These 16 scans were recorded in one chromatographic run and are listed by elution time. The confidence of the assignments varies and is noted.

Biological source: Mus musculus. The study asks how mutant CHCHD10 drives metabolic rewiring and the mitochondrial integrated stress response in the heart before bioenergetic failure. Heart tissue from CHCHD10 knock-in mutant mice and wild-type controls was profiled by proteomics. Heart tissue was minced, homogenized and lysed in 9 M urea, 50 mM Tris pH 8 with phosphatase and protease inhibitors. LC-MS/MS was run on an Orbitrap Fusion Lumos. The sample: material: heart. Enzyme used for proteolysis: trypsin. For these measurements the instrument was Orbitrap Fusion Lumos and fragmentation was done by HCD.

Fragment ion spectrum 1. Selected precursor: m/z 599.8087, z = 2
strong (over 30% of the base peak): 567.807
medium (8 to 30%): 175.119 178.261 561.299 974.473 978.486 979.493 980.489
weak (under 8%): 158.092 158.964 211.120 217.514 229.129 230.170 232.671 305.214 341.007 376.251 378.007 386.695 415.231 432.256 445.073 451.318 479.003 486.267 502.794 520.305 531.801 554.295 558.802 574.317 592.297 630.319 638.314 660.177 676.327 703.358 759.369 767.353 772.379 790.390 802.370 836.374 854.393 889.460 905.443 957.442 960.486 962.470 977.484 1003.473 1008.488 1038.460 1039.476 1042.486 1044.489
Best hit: (tmtpro)-AM(ox)DESVAR
ID confidence: 90%
Modifications: a TMTpro tag on the N-terminus and oxidation on M2
Error: +3.7 ppm
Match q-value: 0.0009
Taxon: Mus musculus
Ion assignments:
y1-NH3+	158.092
y1+	175.119
y2-NH3+	229.129
intact tag	305.214
b1+	376.251
y4-NH3+	415.231
y4+	432.256
y5+	561.299
precursor-CH4SO++	567.807
b3-CH4SO+	574.317
b3+	638.314
y6+	676.327
b4-CH4SO+	703.358
y7-CH4SO+	759.369
b4+	767.353
b5-CH4SO+	790.390
b5-H2O+	836.374
b5+	854.393
b6-CH4SO+	889.460

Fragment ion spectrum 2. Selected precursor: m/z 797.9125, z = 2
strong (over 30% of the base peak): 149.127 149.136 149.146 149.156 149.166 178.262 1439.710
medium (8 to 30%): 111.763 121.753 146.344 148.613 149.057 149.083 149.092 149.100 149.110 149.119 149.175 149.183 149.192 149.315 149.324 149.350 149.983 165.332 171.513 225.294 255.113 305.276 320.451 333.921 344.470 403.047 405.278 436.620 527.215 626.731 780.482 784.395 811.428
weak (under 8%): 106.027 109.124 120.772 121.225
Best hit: (tmtpro)-GASYQPPASEQR
ID confidence: 60%
Other contenders: other (40%)
Ion assignments:
a2+	405.278
y7+	784.395
b5+	811.428

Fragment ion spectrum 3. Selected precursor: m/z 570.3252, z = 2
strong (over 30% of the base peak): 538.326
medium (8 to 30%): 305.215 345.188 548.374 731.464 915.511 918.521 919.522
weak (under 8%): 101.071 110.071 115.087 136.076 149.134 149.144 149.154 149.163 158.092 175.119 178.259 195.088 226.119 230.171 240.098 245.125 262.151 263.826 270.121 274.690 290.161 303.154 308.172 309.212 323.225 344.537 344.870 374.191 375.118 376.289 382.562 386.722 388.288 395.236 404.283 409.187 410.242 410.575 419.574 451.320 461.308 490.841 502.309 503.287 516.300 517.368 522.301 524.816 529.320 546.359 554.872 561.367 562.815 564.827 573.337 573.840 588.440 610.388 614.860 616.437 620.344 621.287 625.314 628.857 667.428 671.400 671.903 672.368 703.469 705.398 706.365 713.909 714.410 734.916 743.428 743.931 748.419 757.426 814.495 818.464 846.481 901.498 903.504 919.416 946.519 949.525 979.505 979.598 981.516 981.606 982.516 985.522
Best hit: (tmtpro)-VLVDM(ox)SR
ID confidence: 90%
Modifications: a TMTpro tag on the N-terminus and oxidation on M5
Error: +1.5 ppm
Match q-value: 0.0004
Taxon: Mus musculus
Ion assignments:
y1-NH3+	158.092
y1+	175.119
y2-NH3+	245.125
y2+	262.151
intact tag	305.215
y3-CH4SO+	345.188
a1+	376.289
b1+	404.283
y3+	409.187
b2+	517.368
precursor-CH4SO++	538.326
a3+	588.440
b3+	616.437
y6-CH4SO+	672.368
a4+	703.469
b4+	731.464
b5-CH4SO+	814.495

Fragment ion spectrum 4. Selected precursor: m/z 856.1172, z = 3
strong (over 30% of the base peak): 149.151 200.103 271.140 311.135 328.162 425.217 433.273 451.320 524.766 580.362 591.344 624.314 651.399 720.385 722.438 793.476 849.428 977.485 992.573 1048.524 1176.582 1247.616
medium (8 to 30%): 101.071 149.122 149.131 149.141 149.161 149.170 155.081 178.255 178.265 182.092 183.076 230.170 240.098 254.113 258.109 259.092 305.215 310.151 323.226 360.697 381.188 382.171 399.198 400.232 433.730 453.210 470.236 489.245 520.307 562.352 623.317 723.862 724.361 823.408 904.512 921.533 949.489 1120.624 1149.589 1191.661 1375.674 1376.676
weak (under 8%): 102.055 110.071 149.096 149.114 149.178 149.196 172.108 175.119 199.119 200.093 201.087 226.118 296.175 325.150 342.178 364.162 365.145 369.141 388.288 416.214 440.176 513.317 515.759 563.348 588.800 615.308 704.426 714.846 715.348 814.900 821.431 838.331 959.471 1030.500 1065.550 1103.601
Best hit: (tmtpro)-QSAEEQAQAQAQAQAAAEK(tmtpro)
ID confidence: 99%
Modifications: a TMTpro tag on the N-terminus and a TMTpro tag on K19
Error: +0.7 ppm
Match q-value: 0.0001
Taxon: Mus musculus
Ion assignments:
imm. Q	101.071
imm. E	102.055
internal QA-CO	172.108
internal AE-H2O	183.076
internal QA	200.103
internal AE	201.087
internal EQ-H2O	240.098
internal EQ	258.109
internal EE	259.092
internal AQA	271.140
intact tag	305.215
internal QAQ	328.162
internal AQAA	342.178
internal QAQA	399.198
b1+	433.273
y1+	451.320
b2+	520.307
y2-H2O+	562.352
a3+	563.348
y2+	580.362
b3+	591.344
y3+	651.399
y4-H2O+	704.426
b4+	720.385
y4+	722.438
y5+	793.476
a5+	821.431
b5+	849.428
y6-NH3+	904.512
y6+	921.533
a6+	949.489
b6-H2O+	959.471
b6+	977.485
y7+	992.573
b7+	1048.524
y8-NH3+	1103.601
y8+	1120.624
b8+	1176.582
y9+	1191.661
b9+	1247.616
b10+	1375.674
b10+ M+1	1376.676

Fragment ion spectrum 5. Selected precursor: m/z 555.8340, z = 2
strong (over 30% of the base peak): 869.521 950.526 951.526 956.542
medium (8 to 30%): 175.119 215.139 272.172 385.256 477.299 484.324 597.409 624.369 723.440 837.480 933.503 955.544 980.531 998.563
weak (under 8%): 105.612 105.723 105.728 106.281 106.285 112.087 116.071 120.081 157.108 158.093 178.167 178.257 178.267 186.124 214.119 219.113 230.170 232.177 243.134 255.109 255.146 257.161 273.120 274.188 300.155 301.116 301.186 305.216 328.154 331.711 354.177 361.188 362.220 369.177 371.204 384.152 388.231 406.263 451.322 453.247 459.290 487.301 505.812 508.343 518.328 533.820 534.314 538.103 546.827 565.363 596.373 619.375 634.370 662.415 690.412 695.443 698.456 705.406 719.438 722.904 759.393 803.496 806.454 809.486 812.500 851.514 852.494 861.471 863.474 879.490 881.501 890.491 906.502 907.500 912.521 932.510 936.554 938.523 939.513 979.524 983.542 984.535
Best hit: (tmtpro)-TAFVNVR
ID confidence: 99%
Modifications: a TMTpro tag on the N-terminus
Error: +1.5 ppm
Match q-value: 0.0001
Taxon: Mus musculus
Ion assignments:
imm. R-NH3	112.087
imm. F	120.081
y1-H2O+	157.108
y1-NH3+	158.093
y1+	175.119
y2-NH3+	257.161
y2+	274.188
intact tag	305.216
y3-NH3+	371.204
y3+	388.231
b1+	406.263
b2-H2O+	459.290
b2+	477.299
y4+	487.301
precursor-H2O++	546.827
a3+	596.373
b3+	624.369
y5+	634.370
a4+	695.443
y6+	705.406
b4+	723.440
a5+	809.486
b5+	837.480
b6+	936.554

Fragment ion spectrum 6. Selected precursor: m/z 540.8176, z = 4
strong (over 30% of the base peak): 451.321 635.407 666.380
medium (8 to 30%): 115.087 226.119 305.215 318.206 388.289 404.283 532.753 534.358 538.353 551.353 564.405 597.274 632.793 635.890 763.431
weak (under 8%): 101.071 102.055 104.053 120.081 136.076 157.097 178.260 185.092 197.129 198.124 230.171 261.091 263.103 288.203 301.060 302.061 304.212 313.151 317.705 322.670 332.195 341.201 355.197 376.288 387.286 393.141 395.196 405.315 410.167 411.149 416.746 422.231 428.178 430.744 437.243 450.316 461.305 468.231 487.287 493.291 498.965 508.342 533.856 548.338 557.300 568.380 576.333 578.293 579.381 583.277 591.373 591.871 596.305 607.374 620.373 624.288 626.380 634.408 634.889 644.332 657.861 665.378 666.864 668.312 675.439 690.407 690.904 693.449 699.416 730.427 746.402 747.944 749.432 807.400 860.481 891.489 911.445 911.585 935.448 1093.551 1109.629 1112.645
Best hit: (tmtpro)-VFDPQSDK(tmtpro)PSK(tmtpro)
ID confidence: 99%
Modifications: a TMTpro tag on the N-terminus, a TMTpro tag on K8 and a TMTpro tag on K11
Error: +0.2 ppm
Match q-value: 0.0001
Taxon: Mus musculus
Ion assignments:
imm. Q	101.071
imm. F	120.081
internal PS-CO	157.097
internal PS	185.092
internal PQ-CO	198.124
internal PQ	226.119
internal FD	263.103
intact tag	305.215
internal PQS	313.151
y3++	318.206
a1+	376.288
b1+	404.283
internal DPQS	428.178
y1+	451.321
y8+++	498.965
y4++	534.358
y2+	538.353
internal DK(tmtpro)	548.338
b2+	551.353
y5++	591.871
y6-H2O++	626.380
y3+	635.407
b3+	666.380
y7-H2O++	690.407
y7-NH3++	690.904
y7++	699.416
y8++	747.944
b4+	763.431
internal PQSDK(tmtpro)	860.481
b5+	891.489
b7+	1093.551

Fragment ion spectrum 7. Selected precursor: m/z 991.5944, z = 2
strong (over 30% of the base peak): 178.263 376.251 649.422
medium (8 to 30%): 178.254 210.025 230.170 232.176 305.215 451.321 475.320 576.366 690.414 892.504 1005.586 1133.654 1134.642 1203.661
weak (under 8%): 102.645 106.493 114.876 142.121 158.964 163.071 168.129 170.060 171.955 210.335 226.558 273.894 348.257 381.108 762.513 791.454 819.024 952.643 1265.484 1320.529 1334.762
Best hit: (tmtpro)-AVTNTTLQSIPTK(tmtpro)
ID confidence: 99%
Modifications: a TMTpro tag on the N-terminus and a TMTpro tag on K13
Error: +1.9 ppm
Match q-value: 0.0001
Taxon: Mus musculus
Ion assignments:
intact tag	305.215
a1+	348.257
b1+	376.251
y1+	451.321
b2+	475.320
b3+	576.366
y3+	649.422
b4+	690.414
y4+	762.513
b5+	791.454
b6+	892.504
b7+	1005.586
b8+	1133.654
b9-NH3+	1203.661

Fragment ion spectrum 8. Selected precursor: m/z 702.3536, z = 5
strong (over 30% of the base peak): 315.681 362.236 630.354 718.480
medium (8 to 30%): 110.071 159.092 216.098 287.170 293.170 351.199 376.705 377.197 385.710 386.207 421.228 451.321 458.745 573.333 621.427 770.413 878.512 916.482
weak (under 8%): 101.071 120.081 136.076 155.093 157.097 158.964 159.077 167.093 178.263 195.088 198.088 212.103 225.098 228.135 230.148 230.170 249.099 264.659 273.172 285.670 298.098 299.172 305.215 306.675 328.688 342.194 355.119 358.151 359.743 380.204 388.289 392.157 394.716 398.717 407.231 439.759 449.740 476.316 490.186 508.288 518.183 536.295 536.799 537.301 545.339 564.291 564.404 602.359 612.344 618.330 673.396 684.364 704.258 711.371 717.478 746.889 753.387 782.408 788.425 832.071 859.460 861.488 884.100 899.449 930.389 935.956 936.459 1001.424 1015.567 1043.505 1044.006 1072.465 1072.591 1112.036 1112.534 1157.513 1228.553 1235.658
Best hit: (tmtpro)-GPNGASAGVAAQHSQC(cam)FAAWYGHC(cam)PGLK(tmtpro)
ID confidence: 99%
Modifications: a TMTpro tag on the N-terminus, carbamidomethylation on C16, carbamidomethylation on C24 and a TMTpro tag on K28
Error: +2.7 ppm
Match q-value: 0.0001
Taxon: Mus musculus
Ion assignments:
imm. Q	101.071
imm. H	110.071
imm. F	120.081
imm. Y	136.076
internal GV	157.097
internal AS	159.077
imm. W	159.092
internal GH-CO	167.093
internal GH	195.088
internal SQ-H2O	198.088
internal PN	212.103
internal SQ	216.098
internal HS	225.098
internal AGV	228.135
internal HC(cam)	298.098
internal AGVA	299.172
intact tag	305.215
internal GHC(cam)	355.119
internal YGH	358.151
y4++	359.743
b1+	362.236
y5++	439.759
y1+	451.321
y6++	508.288
internal YGHC(cam)	518.183
y7++	536.799
y7++ M+1	537.301
a3+	545.339
y2+	564.404
b3+	573.333
a4+	602.359
b4-H2O+	612.344
y8++	618.330
y3+	621.427
b4+	630.354
b5-NH3+	684.364
y9++	711.371
y4+	718.480
y10++	746.889
b6-H2O+	770.413
y11++	782.408
b6+	788.425
b7+	859.460
y5-NH3+	861.488
y5+	878.512
b8+	916.482
y13++	935.956
y23+++	936.459
y15++	1043.505
b19++	1044.006
y7+	1072.591
y16++	1112.036
y16++ M+1	1112.534
y8+	1235.658

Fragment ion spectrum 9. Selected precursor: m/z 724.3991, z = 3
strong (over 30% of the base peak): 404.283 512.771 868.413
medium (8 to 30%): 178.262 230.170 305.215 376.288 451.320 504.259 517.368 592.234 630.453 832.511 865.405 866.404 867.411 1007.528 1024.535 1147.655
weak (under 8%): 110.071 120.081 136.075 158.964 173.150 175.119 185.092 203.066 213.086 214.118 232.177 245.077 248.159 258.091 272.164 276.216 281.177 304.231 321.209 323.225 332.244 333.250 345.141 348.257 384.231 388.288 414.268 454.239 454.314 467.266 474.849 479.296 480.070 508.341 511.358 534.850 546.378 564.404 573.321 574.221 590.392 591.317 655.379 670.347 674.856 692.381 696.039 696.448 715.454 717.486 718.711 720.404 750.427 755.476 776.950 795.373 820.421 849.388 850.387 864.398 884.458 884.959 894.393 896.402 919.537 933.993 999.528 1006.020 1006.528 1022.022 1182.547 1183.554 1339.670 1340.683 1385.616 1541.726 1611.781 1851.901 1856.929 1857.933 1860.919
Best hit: (tmtpro)-VLISDSLDPC(cam)C(cam)RK(tmtpro)
ID confidence: 99%
Modifications: a TMTpro tag on the N-terminus, carbamidomethylation on C10, carbamidomethylation on C11 and a TMTpro tag on K13
Error: +0.9 ppm
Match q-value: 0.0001
Taxon: Mus musculus
Ion assignments:
internal DP-CO	185.092
internal SD	203.066
internal DP	213.086
internal PC(cam)	258.091
intact tag	305.215
a1+	376.288
y3++	384.231
b1+	404.283
y1+	451.320
y5-NH3++	504.259
y5++	512.771
b2+	517.368
internal PC(cam)C(cam)R	574.221
y2-NH3+	590.392
b3+	630.453
y8++	670.347
b4+	717.486
y3-NH3+	750.427
b5+	832.511
y12++	884.458
y12++ M+1	884.959
b6+	919.537
y5+	1024.535
b8+	1147.655
y8+	1339.670
y8+ M+1	1340.683
y10+	1541.726

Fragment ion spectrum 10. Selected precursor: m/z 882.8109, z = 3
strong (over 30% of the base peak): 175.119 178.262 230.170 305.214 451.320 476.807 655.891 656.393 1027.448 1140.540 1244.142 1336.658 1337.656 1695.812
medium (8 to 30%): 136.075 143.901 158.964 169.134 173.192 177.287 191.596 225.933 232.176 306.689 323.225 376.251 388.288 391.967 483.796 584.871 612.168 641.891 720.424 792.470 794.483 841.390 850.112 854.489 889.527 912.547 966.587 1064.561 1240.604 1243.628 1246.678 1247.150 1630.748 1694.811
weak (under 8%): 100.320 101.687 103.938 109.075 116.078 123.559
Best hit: (tmtpro)-AGSK(tmtpro)PFNPVLGETYEC(cam)IR
ID confidence: 90%
Modifications: a TMTpro tag on the N-terminus, a TMTpro tag on K4 and carbamidomethylation on C16
Error: -0.9 ppm
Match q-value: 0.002
Ion assignments:
imm. Y	136.075
y1+	175.119
intact tag	305.214
b1+	376.251
b4++	476.807
b7++	655.891
b7++ M+1	656.393
y6+	841.390
y8+	1027.448
y9+	1140.540
y11+	1336.658
y11+ M+1	1337.656
y14+	1694.811

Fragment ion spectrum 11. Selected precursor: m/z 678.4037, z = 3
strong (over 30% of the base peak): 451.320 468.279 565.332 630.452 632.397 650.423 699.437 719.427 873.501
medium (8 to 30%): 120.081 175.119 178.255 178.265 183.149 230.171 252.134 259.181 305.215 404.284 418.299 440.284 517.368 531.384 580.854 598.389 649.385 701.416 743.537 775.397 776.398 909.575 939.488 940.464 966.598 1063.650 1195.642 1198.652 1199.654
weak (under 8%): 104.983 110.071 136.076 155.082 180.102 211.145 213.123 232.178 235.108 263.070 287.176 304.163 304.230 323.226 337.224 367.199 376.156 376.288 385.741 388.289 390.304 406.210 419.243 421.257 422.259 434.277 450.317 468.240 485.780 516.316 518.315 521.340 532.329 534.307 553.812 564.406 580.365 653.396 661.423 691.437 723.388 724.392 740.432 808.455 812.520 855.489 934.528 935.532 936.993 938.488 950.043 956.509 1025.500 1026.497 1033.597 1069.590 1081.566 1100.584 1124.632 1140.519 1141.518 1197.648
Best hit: (tmtpro)-VLDSPGPPGPITFK(tmtpro)
ID confidence: 99%
Modifications: a TMTpro tag on the N-terminus and a TMTpro tag on K14
Error: +1.9 ppm
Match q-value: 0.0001
Taxon: Mus musculus
Ion assignments:
imm. F	120.081
internal PGP	252.134
intact tag	305.215
a1+	376.288
b1+	404.284
internal PGPPG	406.210
y1+	451.320
b2+	517.368
y7++	532.329
y8++	580.854
y2+	598.389
b3+	632.397
y10-NH3++	649.385
a4+	691.437
y3+	699.437
b4+	719.427
y4+	812.520
b6-H2O+	855.489
b6+	873.501
y5+	909.575
y6+	966.598
y7+	1063.650
b9+	1124.632
Probable co-eluting peptide: (tmtpro)-IIVIM(ox)DSYGSDLVER (3+), giving y1+ 175.119, y2+ 304.163, y4+ 516.316, b2+ 531.384, b3+ 630.452, b4+ 743.537, y7+ 775.397, y10+ 1140.519

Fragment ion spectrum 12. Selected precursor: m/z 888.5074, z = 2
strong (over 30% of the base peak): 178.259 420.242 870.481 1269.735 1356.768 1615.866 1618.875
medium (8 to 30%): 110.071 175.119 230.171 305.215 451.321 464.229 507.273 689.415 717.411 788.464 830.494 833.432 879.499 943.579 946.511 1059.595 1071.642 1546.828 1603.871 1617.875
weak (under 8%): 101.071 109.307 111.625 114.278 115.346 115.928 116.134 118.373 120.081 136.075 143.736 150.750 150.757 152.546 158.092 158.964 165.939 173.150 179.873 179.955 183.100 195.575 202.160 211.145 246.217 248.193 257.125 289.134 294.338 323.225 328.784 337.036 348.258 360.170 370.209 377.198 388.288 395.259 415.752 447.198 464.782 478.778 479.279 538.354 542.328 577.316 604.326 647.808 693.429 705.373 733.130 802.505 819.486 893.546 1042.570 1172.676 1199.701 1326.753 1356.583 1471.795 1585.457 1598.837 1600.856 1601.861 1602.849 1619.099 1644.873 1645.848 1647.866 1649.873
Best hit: (tmtpro)-DSPLLLQQISAMR
ID confidence: 99%
Modifications: a TMTpro tag on the N-terminus
Error: +3.7 ppm
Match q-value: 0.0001
Taxon: Mus musculus
Ion assignments:
imm. Q	101.071
y1-NH3+	158.092
y1+	175.119
internal PL	211.145
internal QQ	257.125
y2-NH3+	289.134
intact tag	305.215
y3-NH3+	360.170
internal LQQ	370.209
y3+	377.198
b1+	420.242
y4-NH3+	447.198
y4+	464.229
a2+	479.279
b2+	507.273
y5+	577.316
b3+	604.326
a4+	689.415
internal PLLLQQ	693.429
y6+	705.373
b4+	717.411
a5+	802.505
b5+	830.494
y7+	833.432
precursor-H2O++	879.499
b6+	943.579
y8+	946.511
y9-NH3+	1042.570
y9+	1059.595
b7+	1071.642
y10+	1172.676
b8+	1199.701
y11+	1269.735
y12+	1356.768

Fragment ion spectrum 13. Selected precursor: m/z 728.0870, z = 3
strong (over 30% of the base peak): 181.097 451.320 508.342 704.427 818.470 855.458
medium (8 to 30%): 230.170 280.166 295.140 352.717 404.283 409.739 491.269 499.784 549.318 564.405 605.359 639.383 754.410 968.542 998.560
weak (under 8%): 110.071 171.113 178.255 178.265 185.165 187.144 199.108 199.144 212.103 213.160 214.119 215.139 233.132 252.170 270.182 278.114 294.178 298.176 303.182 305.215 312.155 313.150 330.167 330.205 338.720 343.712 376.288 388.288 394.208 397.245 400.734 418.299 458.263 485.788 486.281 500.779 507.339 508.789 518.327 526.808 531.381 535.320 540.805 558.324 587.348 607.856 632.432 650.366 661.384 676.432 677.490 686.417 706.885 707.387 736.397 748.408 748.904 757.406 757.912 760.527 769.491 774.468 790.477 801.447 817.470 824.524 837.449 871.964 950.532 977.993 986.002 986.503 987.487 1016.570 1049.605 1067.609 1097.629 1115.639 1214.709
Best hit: (tmtpro)-VNSVNPTVVLTDMGK(tmtpro)
ID confidence: 99%
Modifications: a TMTpro tag on the N-terminus and a TMTpro tag on K15
Error: +3.1 ppm
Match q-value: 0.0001
Taxon: Mus musculus
Ion assignments:
internal PT-CO	171.113
internal PT-H2O	181.097
internal VL-CO	185.165
internal LT-CO	187.144
internal PT	199.108
internal VV	199.144
internal NP	212.103
internal VL	213.160
internal VN	214.119
internal LT	215.139
internal PTV-H2O	280.166
internal NPT-H2O	295.140
internal PTV	298.176
intact tag	305.215
internal LTD-H2O	312.155
internal NPT	313.150
internal LTD	330.167
a1+	376.288
internal PTVV	397.245
b1+	404.283
y1+	451.320
y2+	508.342
b2+	518.327
b3-H2O+	587.348
b3+	605.359
y3+	639.383
a4+	676.432
b4-H2O+	686.417
b4+	704.427
y4-H2O+	736.397
y4+	754.410
a5+	790.477
b5-NH3+	801.447
b5+	818.470
y5-H2O+	837.449
y5+	855.458
y6-H2O+	950.532
y6+	968.542
b7-H2O+	998.560
b7+	1016.570
y7-H2O+	1049.605
y7+	1067.609
b8-H2O+	1097.629
b8+	1115.639
b9+	1214.709
Probable co-eluting peptide: (tmtpro)-IITHPNFNGNTLDNDIM(ox)LIK(tmtpro) (4+), giving b2+ 531.381, y2+ 564.405, b3+ 632.432, y3+ 677.490, b4+ 769.491, y4+ 824.524

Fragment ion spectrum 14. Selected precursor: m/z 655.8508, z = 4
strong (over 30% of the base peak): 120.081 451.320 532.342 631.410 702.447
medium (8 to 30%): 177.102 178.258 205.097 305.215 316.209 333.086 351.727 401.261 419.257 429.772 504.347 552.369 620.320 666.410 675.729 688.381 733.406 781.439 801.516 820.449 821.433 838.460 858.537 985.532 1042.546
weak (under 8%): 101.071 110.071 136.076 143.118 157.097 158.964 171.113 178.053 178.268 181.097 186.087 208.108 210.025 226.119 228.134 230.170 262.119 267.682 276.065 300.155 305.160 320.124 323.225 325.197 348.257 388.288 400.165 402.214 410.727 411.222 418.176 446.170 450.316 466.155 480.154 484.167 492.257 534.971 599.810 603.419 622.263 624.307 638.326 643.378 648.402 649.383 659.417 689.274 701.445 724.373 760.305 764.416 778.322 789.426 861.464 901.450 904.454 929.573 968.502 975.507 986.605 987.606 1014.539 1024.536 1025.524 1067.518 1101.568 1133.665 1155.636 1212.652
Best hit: (tmtpro)-NIVAVGAGFC(cam)DGLGFGDNTK(tmtpro)
ID confidence: 99%
Modifications: a TMTpro tag on the N-terminus, carbamidomethylation on C10 and a TMTpro tag on K20
Error: +4.9 ppm
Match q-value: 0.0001
Taxon: Mus musculus
Ion assignments:
imm. F	120.081
internal VA-CO	143.118
internal VG	157.097
internal VA	171.113
internal GF-CO	177.102
internal GAG	186.087
internal GF	205.097
internal AVG	228.134
internal GFG	262.119
y2-H2O++	267.682
internal C(cam)D	276.065
intact tag	305.215
internal FGD	320.124
y3-NH3++	325.197
internal C(cam)DG	333.086
y5-H2O++	410.727
y5-NH3++	411.222
b1+	419.257
internal C(cam)DGL	446.170
y1+	451.320
internal GFC(cam)D	480.154
a2+	504.347
b2+	532.342
y2+	552.369
a3+	603.419
b3+	631.410
y3-H2O+	648.402
y3-NH3+	649.383
y3+	666.410
b4+	702.447
y4-NH3+	764.416
y4+	781.439
b5+	801.516
y5-H2O+	820.449
y5-NH3+	821.433
y5+	838.460
b6+	858.537
b7+	929.573
y6-NH3+	968.502
y6+	985.532
b8+	986.605
b8+ M+1	987.606
y7-H2O+	1024.536
y7-NH3+	1025.524
y7+	1042.546
y19++	1101.568
b9+	1133.665
y8+	1155.636
y9+	1212.652

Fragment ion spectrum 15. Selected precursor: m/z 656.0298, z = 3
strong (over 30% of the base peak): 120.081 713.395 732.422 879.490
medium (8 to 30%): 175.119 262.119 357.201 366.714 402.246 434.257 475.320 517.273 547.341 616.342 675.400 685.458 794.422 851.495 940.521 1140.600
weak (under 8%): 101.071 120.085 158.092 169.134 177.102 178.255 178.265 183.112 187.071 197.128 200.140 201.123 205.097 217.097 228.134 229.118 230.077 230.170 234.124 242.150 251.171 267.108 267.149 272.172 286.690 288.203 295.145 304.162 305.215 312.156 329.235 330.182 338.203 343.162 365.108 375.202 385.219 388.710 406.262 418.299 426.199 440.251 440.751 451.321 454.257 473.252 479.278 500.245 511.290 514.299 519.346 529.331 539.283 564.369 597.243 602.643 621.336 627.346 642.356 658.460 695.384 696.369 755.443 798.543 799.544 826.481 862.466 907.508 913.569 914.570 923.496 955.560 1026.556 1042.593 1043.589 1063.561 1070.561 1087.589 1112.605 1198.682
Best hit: (tmtpro)-EIQGFFNIPVDNLR
ID confidence: 99%
Modifications: a TMTpro tag on the N-terminus
Error: +1.6 ppm
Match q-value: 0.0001
Taxon: Mus musculus
Ion assignments:
imm. Q	101.071
imm. F	120.081
y1-NH3+	158.092
internal PV-CO	169.134
y1+	175.119
internal GF-CO	177.102
internal PV	197.128
internal NI-CO	200.140
internal GF	205.097
internal NI	228.134
internal DN	230.077
internal FN-CO	234.124
internal IQ	242.150
internal FN	262.119
internal FF-CO	267.149
y2+	288.203
internal FF	295.145
intact tag	305.215
internal PVD	312.156
internal DNL	343.162
y6++	357.201
internal FNI	375.202
y3-NH3+	385.219
y3+	402.246
a1+	406.262
internal PVDN	426.199
b1+	434.257
y4-NH3+	500.245
y4+	517.273
a2+	519.346
b2-H2O+	529.331
internal PVDNL	539.283
b2+	547.341
y5+	616.342
b3+	675.400
y6-H2O+	695.384
y6-NH3+	696.369
y6+	713.395
b4+	732.422
y7+	826.481
a5+	851.495
b5-NH3+	862.466
b5+	879.490
y8-NH3+	923.496
y8+	940.521
b6+	1026.556
y9-NH3+	1070.561
y9+	1087.589
a7+	1112.605
b7+	1140.600

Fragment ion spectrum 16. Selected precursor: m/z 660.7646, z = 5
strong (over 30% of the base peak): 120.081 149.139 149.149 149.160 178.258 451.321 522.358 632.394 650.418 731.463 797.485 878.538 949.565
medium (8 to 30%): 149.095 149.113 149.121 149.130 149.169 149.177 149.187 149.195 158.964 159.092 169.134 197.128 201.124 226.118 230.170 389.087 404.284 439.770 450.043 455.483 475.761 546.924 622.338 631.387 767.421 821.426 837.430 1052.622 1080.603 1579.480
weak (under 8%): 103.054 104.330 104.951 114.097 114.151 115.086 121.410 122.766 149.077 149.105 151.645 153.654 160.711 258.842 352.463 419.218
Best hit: (tmtpro)-VIDVFAMPQSGTGVSVEAVDPVFQAK(tmtpro)
ID confidence: 90%
Modifications: a TMTpro tag on the N-terminus and a TMTpro tag on K26
Error: +3.0 ppm
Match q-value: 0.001
Taxon: Mus musculus
Ion assignments:
imm. F	120.081
internal PV-CO	169.134
internal PV	197.128
internal PQ	226.118
b1+	404.284
y1+	451.321
y2+	522.358
b3+	632.394
y3+	650.418
b4+	731.463
y4+	797.485
b5+	878.538
b6+	949.565
b7+	1080.603